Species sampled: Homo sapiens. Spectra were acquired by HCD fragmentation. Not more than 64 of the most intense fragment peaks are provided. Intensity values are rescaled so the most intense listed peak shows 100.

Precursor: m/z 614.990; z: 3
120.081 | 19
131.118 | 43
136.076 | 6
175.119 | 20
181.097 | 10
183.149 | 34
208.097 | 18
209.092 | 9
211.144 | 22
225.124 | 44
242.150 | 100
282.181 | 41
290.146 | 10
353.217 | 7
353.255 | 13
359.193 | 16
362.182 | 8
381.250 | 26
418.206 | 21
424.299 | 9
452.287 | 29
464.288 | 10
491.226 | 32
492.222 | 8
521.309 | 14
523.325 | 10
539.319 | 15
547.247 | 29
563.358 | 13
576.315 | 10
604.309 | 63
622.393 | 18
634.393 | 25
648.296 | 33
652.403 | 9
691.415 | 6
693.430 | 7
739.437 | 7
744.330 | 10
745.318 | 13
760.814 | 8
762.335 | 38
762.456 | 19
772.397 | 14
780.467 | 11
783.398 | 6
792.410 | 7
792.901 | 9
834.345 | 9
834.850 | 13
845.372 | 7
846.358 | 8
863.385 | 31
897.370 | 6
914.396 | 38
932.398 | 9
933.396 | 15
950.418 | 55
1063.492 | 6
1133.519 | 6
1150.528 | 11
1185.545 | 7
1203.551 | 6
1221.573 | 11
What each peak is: y_1+ +R = 175.119; y_2+ +D = 290.146; y_3+ +Q = 418.206; y_4+ +E = 547.247; y_5+ +T = 648.296; y_6+ +N = 762.335; y_7+ +T = 863.385; y_8+ +S = 950.418; y_10+ +SL = 1150.528; y_11+ +A = 1221.573; b_2+ +LQ = 242.150; b_4+ +PI = 452.287; b_5+ +A = 523.325; b_6+ +V = 622.393; b_7+ +A = 693.430; b_8+ +S = 780.467; y_6-H2O+ = 744.330; y_6-NH3+ = 745.318; y_7-H2O+ = 845.372; y_7-NH3+ = 846.358; y_8-NH3+ = 933.396; y_11-H2O+ = 1203.551; y_15-H2O++ = 792.410; y_15-NH3++ = 792.901; b_2-NH3+ = 225.124; b_8-H2O+ = 762.456; internal-PI-CO = 183.149; internal-PI = 211.144; internal-PIA = 282.181; internal-ASLS = 359.193; internal-PIAV = 381.250; internal-PIAVAS = 539.319
Rank 1: LQPIAVASLSTNTEQDR
Confidence: near certain, 99%
Calculated mass: 1841.9483 Da | Explained intensity: 61% | Bonds covered: 14 of 16 | Organism: Homo sapiens | Residues the ladder does not order: L1-Q2, P3-I4